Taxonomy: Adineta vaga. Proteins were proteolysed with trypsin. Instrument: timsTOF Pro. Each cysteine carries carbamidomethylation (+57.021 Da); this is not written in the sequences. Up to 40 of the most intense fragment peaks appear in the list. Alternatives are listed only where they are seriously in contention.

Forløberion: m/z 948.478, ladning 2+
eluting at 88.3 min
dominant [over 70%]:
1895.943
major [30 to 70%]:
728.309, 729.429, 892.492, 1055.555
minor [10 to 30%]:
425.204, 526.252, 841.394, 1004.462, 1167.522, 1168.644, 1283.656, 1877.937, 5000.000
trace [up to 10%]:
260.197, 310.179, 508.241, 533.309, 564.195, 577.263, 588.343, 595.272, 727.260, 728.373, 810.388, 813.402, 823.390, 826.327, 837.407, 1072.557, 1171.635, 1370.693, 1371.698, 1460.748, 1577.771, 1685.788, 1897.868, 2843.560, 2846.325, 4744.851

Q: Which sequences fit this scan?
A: PSIDISDIYYPVSWIK
Probability correct: 90%
Next best: none in contention

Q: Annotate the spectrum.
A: [(260.197, "y2"), (533.309, "y4"), (729.429, "y6"), (892.492, "y7"), (1055.555, "y8"), (1168.644, "y9"), (1283.656, "y10"), (1370.693, "y11"), (1371.698, "y11 isotope")]

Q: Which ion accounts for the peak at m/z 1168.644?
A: m/z 1168.644 is due to y9, that is, the last 9 residues (IYYPVSWIK), charge 1+.

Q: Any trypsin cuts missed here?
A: Missed cleavages: none.